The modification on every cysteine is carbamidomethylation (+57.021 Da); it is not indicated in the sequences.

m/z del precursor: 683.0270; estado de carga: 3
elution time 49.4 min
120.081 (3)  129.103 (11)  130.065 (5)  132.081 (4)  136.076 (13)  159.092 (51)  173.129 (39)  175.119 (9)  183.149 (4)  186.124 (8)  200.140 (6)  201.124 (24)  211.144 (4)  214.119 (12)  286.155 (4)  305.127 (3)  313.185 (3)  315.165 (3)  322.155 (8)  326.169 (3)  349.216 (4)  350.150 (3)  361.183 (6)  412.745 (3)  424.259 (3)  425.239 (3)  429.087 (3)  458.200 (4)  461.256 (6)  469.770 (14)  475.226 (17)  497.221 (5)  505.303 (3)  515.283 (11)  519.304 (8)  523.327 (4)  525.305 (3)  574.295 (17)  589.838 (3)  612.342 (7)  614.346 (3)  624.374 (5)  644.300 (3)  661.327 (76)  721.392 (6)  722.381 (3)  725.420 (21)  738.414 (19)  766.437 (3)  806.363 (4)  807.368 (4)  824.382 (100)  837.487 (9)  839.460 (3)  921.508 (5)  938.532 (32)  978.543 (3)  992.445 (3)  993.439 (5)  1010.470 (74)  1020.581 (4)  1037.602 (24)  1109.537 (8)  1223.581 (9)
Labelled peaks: 136.076 = Imm-Y; 159.092 = Imm-W; 173.129 = a2; 175.119 = y1; 183.149 = int(PI-28); 186.124 = int(VN-28); 200.140 = int(AK); 201.124 = b2; 211.144 = int(PI); 214.119 = int(VN); 286.155 = y2-18; 313.185 = int(VNV); 315.165 = int(AKD); 322.155 = int(WY-28); 326.169 = int(DPI); 350.150 = int(WY); 361.183 = y3; 412.745 = b8^2; 424.259 = int(PIVN); 425.239 = int(DPIV); 458.200 = y4-17; 461.256 = b9-17^2; 469.770 = b9^2; 475.226 = y4; 497.221 = y8-17^2; 515.283 = b5; 519.304 = b10^2; 523.327 = int(PIVNV); 574.295 = y5; 612.342 = b6; 644.300 = y6-17; 661.327 = y6; 725.420 = b7; 807.368 = y7-17; 921.508 = b9-17; 938.532 = b9; 993.439 = y8-17; 1010.470 = y8; 1020.581 = b10-17; 1037.602 = b10; 1109.537 = y9; 1223.581 = y10
Best candidate: TVAKDPIVNVWYSVNGER - confident
Chemical formula: C92H143N25O28
Calculated monoisotopic mass: 2046.0534 Da
Mass error: +2.8 ppm
Protein: Eukaryotic translation initiation factor 3 subunit I (EIF3I, Q13347)
Location: 27-44
Stretches of unproven order: T1-V2, A3-D5, W11-Y12, G16-E17

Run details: Species sampled: Homo sapiens. Fragmentation was done with HCD.